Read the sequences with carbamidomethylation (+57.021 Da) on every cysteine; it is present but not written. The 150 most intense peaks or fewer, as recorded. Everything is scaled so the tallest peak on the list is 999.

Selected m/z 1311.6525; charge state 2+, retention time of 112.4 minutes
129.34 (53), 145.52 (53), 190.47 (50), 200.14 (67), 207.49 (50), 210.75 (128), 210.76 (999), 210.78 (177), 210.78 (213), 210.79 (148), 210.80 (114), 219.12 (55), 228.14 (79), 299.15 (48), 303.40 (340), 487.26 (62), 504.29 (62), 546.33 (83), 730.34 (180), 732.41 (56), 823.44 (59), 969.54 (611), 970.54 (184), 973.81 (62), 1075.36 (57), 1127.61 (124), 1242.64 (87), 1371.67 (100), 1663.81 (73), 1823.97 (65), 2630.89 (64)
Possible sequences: {"QVLYNEVIEYEDGTPPTQSQLAK": "good, 90%"}
Mods: none; Elemental formula: C116H180N28O41; Explained intensity: 38%; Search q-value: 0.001; Source protein: Cytochrome c1, heme protein, mitochondrial (Cyt-c1, Q9VRL0); Protein's organism: Drosophila melanogaster; Neutral mass: 2621.290 Da; Specificity: one end was not made by the enzyme; Order not shown by the fragments: Q1-V2, L3-Y4, N5-I8, E9-Y10, G13-T14, P15-Q18, S19-K23
Matched peaks:
m/z 200.14: a2
m/z 228.14: b2
m/z 487.26: b4-NH3
m/z 504.29: b4
m/z 546.33: y5
m/z 730.34: b6-NH3
m/z 969.54: y9
m/z 970.54: y9 M+1
m/z 1127.61: y11
m/z 1242.64: y12
m/z 1371.67: y13
m/z 1663.81: y15

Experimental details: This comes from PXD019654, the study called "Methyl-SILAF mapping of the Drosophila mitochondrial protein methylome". Sample origin: Drosophila melanogaster. Proteins were proteolysed with trypsin. For these spectra the fragmentation method was HCD.